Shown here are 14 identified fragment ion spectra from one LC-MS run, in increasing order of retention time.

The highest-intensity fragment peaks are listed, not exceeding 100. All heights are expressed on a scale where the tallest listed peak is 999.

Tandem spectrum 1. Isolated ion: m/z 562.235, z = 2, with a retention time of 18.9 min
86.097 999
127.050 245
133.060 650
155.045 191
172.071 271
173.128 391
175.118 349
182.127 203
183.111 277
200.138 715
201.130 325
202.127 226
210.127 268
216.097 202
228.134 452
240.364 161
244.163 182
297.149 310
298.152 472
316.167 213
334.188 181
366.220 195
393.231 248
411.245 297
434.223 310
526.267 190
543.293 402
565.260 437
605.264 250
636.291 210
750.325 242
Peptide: GNSDNAMMQR - 99%
PTMs: none
Elemental formula: C41H70N16O17S2
Share of listed intensity explained: 20%
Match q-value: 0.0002
Source protein: Threonine--tRNA ligase (thrS, Q97PI4)
Precursor neutral mass: 1122.455 Da
Matched peaks: b2-NH3 155.045, b2 172.071, y1 175.118, y3 434.223, y4 565.260, y5 636.291, y6 750.325

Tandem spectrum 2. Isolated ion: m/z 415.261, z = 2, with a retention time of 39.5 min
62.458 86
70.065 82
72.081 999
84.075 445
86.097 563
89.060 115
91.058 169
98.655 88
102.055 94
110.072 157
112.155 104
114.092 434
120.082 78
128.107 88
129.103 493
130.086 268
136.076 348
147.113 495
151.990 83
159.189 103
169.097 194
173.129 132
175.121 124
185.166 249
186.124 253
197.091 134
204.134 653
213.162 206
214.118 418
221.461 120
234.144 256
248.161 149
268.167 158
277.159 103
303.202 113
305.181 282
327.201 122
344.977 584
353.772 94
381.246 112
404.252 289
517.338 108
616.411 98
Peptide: VNVLVASK - 99%
PTMs: none
Elemental formula: C37H68N10O11
Share of listed intensity explained: 51%
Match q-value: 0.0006
Source protein: Alanine--tRNA ligase (alaS, Q97Q48)
Precursor neutral mass: 828.507 Da
Matched peaks: Imm-V 72.081, Imm-L/I 86.097, y1-H2O 129.103, y1-NH3 130.086, y1 147.113, VL-CO internal 185.166, a2 186.124, b2-NH3 197.091, VL internal 213.162, b2 214.118, y2 234.144, y3 305.181, NVL internal 327.201, y4 404.252, y5 517.338, y6 616.411

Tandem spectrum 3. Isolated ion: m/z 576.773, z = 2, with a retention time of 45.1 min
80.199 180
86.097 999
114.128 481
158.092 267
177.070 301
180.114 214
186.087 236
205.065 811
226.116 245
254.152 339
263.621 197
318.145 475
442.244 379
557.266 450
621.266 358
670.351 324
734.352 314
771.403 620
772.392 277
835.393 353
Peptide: M[+15.9949]GLTLDM[+15.9949]SPR - 90%
PTMs: oxidation on M1 and oxidation on M7
Elemental formula: C46H81N13O17S2
Share of listed intensity explained: 77%
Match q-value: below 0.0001
Source protein: DNA-directed RNA polymerase subunit beta' (rpoC, Q97NQ8)
Precursor neutral mass: 1151.531 Da
Matched peaks: Imm-L/I 86.097, y1-NH3 158.092, a2 177.070, b2 205.065, b3-CH4SO 254.152, b3 318.145, y4-CH4SO 442.244, y5-CH4SO 557.266, y5 621.266, y6-CH4SO 670.351, y6 734.352, y7-CH4SO 771.403, y7 835.393

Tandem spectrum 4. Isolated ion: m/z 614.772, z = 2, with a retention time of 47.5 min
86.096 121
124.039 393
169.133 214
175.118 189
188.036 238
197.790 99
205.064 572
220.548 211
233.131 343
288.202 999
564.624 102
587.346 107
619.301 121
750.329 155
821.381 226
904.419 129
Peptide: M[+15.9949]LM[+15.9949]AMSEDIR - 85%
PTMs: oxidation on M1 and oxidation on M3
Elemental formula: C48H85N13O18S3
Share of listed intensity explained: 50%
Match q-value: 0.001
Source protein: GTP diphosphokinase (relA, A0A0H2UR16)
Precursor neutral mass: 1227.529 Da
Matched peaks: Imm-L/I 86.096, y1 175.118, a2 233.131, y2 288.202, y5 619.301, y7 821.381, y8-CH4SO 904.419

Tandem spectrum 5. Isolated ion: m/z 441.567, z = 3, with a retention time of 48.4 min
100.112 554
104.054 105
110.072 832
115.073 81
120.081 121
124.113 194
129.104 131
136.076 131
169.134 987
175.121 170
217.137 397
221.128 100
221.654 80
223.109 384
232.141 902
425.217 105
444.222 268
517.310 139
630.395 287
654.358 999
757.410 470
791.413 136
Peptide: LMSTVHPLPDGR - 90%
PTMs: none
Elemental formula: C57H95N17O17S
Share of listed intensity explained: 52%
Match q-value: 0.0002
Source protein: P-type Ca(2+) transporter (SP_1551, A0A0H2UQU8)
Precursor neutral mass: 1321.679 Da
Matched peaks: Imm-M 104.054, Imm-H 110.072, y1 175.121, a2 217.137, y2 232.141, STVH internal 425.217, y4 444.222, y6 654.358, y7 791.413

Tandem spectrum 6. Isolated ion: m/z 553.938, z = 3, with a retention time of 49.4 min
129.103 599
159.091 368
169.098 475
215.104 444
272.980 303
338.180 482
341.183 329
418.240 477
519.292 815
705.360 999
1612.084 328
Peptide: VDPTDSPDKWTVSGR - 90%
PTMs: none
Elemental formula: C71H110N20O26
Share of listed intensity explained: 61%
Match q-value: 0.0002
Source protein: Large ribosomal subunit assembly factor BipA (bipA, A0A0H2UP44)
Precursor neutral mass: 1658.792 Da
Matched peaks: Imm-W 159.091, b2 215.104, PDK internal 341.183, y4 418.240, y5 519.292, y6 705.360

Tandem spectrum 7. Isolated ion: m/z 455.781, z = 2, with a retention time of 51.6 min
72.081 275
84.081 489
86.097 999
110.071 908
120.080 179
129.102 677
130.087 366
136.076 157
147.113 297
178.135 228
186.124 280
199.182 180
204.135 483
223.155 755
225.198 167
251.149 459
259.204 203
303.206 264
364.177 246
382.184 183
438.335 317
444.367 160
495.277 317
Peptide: HIMIIVGK - 99%
PTMs: none
Elemental formula: C42H75N11O9S
Share of listed intensity explained: 81%
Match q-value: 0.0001
Source protein: FeS assembly protein SufD (SP_0868, A0A0H2UPH0)
Precursor neutral mass: 909.547 Da
Matched peaks: Imm-V 72.081, Imm-K-NH3 84.081, Imm-L/I 86.097, Imm-H 110.071, y1-H2O 129.102, y1-NH3 130.087, y1 147.113, y2-H2O 186.124, y2 204.135, a2 223.155, b2 251.149, y3 303.206, b3-H2O 364.177, b3 382.184, b4 495.277

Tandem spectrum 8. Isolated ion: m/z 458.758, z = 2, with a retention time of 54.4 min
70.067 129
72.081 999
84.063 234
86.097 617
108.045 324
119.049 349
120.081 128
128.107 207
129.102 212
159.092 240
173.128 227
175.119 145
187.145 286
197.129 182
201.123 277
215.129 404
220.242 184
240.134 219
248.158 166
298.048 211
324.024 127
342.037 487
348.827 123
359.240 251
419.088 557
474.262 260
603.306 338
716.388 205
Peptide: VTIEDLAR - 99%
PTMs: none
Elemental formula: C39H69N11O14
Share of listed intensity explained: 41%
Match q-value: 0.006
Source protein: DNA topoisomerase 4 subunit B (parE, Q59961)
Precursor neutral mass: 915.501 Da
Matched peaks: Imm-V 72.081, Imm-L/I 86.097, a2 173.128, y1 175.119, b2 201.123, y3 359.240, y4 474.262, y5 603.306, y6 716.388

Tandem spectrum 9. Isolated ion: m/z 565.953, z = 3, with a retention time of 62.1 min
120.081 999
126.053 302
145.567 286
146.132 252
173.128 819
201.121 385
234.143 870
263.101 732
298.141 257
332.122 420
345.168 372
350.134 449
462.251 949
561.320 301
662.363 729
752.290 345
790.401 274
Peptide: FDSILTDNGATVVESK - 90%
PTMs: none
Elemental formula: C73H118N18O28
Share of listed intensity explained: 76%
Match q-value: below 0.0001
Source protein: Small ribosomal subunit protein bS6 (rpsF, P66602)
Precursor neutral mass: 1694.837 Da
Matched peaks: Imm-F 120.081, SI-CO internal 173.128, SI internal 201.121, y2 234.143, b2 263.101, b3-H2O 332.122, b3 350.134, y4 462.251, y5 561.320, y6 662.363

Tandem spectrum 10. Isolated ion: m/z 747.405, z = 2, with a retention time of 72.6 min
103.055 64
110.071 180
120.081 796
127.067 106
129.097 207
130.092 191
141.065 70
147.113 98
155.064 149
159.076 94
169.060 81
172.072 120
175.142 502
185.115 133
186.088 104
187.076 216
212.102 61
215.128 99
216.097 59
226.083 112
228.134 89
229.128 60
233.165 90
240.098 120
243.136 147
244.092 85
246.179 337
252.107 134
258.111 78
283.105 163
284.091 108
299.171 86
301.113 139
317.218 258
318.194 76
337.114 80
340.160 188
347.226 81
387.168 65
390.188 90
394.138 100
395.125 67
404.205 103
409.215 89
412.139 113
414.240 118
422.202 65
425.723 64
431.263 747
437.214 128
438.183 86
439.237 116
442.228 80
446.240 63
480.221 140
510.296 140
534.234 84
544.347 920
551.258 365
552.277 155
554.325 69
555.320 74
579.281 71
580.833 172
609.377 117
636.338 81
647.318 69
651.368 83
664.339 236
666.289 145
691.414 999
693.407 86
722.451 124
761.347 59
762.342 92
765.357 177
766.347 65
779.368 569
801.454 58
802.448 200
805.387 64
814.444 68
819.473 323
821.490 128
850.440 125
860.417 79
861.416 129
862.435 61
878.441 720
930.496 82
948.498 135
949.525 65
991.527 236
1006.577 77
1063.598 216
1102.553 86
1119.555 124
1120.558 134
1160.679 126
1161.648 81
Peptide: GEFPGGQVIVYSLK - 90%
PTMs: none
Elemental formula: C70H108N16O20
Share of listed intensity explained: 12%
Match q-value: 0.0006
Source protein: Lipoprotein (SP_0845, A0A0H2UPF3)
Precursor neutral mass: 1492.795 Da
Matched peaks: Imm-F 120.081, y1 147.113, a2 159.076, b2-H2O 169.060, y3 347.226, y4 510.296, y11++ 580.833, y6 722.451, y9 1006.577, y10 1063.598, y11 1160.679

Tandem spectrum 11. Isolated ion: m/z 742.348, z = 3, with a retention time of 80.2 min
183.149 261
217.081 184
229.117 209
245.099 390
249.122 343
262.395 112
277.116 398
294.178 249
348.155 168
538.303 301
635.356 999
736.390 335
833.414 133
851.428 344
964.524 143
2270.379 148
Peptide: FEAPISQDEDELDTPPFFK - 90%
PTMs: none
Elemental formula: C102H145N21O35
Share of listed intensity explained: 81%
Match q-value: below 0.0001
Source protein: Cell division protein FtsZ (ftsZ, A0A0H2UR32)
Precursor neutral mass: 2224.022 Da
Matched peaks: DT internal 217.081, LD internal 229.117, a2 249.122, b2 277.116, y2 294.178, b3 348.155, y4 538.303, y5 635.356, y6 736.390, y7-H2O 833.414, y7 851.428, y8 964.524

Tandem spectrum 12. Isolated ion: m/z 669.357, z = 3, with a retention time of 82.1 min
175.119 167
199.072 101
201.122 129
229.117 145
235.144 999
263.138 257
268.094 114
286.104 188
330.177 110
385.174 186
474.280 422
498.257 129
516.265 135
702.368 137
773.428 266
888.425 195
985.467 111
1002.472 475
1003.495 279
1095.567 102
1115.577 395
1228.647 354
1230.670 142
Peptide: YVIDTSVILNDALDNGKR - 90%
PTMs: none
Elemental formula: C87H144N24O30
Share of listed intensity explained: 59%
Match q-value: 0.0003
Source protein: Adenylosuccinate synthetase (purA, P65887)
Precursor neutral mass: 2005.049 Da
Matched peaks: y1 175.119, ID-CO internal 201.122, ID internal 229.117, a2 235.144, b2 263.138, y4 474.280, y7 773.428, y9-NH3 985.467, y10 1115.577, y11 1228.647

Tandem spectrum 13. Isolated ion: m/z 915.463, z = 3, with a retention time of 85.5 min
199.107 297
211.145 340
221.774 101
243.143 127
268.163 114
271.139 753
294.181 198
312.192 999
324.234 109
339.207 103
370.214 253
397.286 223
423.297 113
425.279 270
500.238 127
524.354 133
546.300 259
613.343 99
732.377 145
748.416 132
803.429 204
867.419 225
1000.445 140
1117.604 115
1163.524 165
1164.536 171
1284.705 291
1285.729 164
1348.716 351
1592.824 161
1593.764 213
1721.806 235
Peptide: TPLIVSGANAVETSQLYHMADHYVK - 90%
PTMs: none
Elemental formula: C122H190N32O38S
Share of listed intensity explained: 41%
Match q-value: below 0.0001
Source protein: Protein translocase subunit SecA 1 (secA1, Q97PD6)
Precursor neutral mass: 2743.367 Da
Matched peaks: b2 199.107, b3-H2O 294.181, b3 312.192, PLIV internal 423.297, b4 425.279, b5 524.354, y4 546.300, y6 732.377, y9 1163.524, y9 iso1 1164.536, y14 1721.806

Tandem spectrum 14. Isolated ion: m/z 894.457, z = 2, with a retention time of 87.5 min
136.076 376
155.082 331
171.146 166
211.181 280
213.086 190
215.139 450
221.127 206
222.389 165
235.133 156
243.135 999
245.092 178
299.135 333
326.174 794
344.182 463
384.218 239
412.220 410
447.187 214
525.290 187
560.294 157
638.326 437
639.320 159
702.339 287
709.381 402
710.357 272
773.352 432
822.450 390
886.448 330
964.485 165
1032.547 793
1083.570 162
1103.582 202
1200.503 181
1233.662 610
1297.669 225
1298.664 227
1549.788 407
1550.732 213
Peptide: LETFPSNIIAGM[+15.9949]FGFK - 90%
PTMs: oxidation on M12
Elemental formula: C84H126N18O23S
Share of listed intensity explained: 49%
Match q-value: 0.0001
Source protein: LemA protein (lemA, A0A0H2UQI3)
Precursor neutral mass: 1786.899 Da
Matched peaks: a2 215.139, b2 243.135, PSN internal 299.135, b3-H2O 326.174, b3 344.182, PSNI internal 412.220, y6 702.339, y7 773.352, y8-CH4SO 822.450, y8 886.448, y12-CH4SO 1233.662, y12 1297.669, y12 iso1 1298.664

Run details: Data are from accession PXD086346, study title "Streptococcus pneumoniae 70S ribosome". The biological material was derived from Streptococcus pneumoniae TIGR4. Sample conditions: strain: TIGR4; material: purified 70S ribosome; extract: in-gel trypsin digest, three gel slices. The peptides result from digestion with trypsin. For these measurements the instrument was Q Exactive HF.